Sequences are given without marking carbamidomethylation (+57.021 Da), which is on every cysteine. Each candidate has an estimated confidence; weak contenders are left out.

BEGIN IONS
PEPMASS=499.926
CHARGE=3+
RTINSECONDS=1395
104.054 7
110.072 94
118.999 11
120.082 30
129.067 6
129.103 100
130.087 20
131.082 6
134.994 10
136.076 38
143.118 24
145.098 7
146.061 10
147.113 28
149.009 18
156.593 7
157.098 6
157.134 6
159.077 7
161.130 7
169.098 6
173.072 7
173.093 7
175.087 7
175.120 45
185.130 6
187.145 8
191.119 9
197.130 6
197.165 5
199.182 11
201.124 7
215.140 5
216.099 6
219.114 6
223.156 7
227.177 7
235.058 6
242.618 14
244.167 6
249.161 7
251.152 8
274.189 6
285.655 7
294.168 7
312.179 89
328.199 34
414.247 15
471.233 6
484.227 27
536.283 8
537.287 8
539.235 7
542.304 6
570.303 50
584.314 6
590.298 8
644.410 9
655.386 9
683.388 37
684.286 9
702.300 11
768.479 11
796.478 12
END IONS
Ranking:
1. VGRQEIIW[Dioxidation]GDHR (0.90)
PTMs: dioxidation on W8 | Elemental formula: C64H100N22O20 | Calculated mass: 1496.7484 Da | Matched intensity: 55% | Precursor neutral mass: 1496.756 Da
Ion assignments: 175.120: y1; 312.179: y2; 156.593: y2^2; 484.227: y4; 242.618: y4^2; 702.300: y5; 157.098: b2; 570.303: b5; 285.655: b5^2; 683.388: b6; 796.478: b7; 536.283: b9^2; 294.168: y2-18; 684.286: y5-18; 129.103: a2; 542.304: a5; 768.479: a7; 199.182: int II-28; 227.177: int II; 471.233: int GRQE; 110.072: Imm-H

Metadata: Organisms in this study: Candidatus Kuenenia stuttgartensis and Candidatus Brocadia sapporoensis. Sample details: material: enrichment culture biomass. The digest was prepared with trypsin. For these measurements the instrument was Q Exactive and fragmentation was done by HCD.